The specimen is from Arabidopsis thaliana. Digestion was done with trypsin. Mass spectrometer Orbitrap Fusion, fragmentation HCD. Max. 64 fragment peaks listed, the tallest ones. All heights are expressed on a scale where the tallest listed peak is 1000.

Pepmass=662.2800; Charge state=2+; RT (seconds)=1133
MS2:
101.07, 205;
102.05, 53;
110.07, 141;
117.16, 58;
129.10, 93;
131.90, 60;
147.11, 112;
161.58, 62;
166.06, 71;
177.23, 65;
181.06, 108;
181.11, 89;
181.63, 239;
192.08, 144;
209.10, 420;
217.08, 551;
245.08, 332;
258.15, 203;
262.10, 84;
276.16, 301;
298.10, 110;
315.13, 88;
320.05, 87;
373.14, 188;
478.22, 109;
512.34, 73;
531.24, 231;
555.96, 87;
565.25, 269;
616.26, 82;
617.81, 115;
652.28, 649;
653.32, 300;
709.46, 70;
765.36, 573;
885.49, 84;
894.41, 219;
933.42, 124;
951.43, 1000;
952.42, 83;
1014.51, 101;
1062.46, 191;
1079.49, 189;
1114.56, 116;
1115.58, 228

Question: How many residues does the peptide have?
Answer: Residue count: 12.

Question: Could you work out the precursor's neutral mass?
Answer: It comes to 1322.545 Da, via (m/z − 1.00728) × 2.

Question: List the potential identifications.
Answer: DEQGELSSSDEK (confident, 99%)

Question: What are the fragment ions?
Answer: 101.07 [immonium Q]; 102.05 [immonium E]; 129.10 [y1-H2O+]; 147.11 [y1+]; 217.08 [a2+]; 245.08 [b2+]; 258.15 [y2-H2O+]; 262.10 [internal SSS]; 276.16 [y2+]; 315.13 [internal EQG]; 373.14 [b3+]; 478.22 [y4+]; 531.24 [y10-H2O++]; 565.25 [y5+]; 652.28 [y6+]; 765.36 [y7+]; 894.41 [y8+]; 933.42 [y9-H2O+]; 951.43 [y9+]; 1062.46 [y10-NH3+]; 1079.49 [y10+]

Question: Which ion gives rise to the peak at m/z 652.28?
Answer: m/z 652.28 is labelled y6+, which refers to the last 6 residues (SSSDEK), charge 1+.

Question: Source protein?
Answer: Regulator of nonsense transcripts 1 homolog (UPF1, Q9FJR0), residues 602 to 613.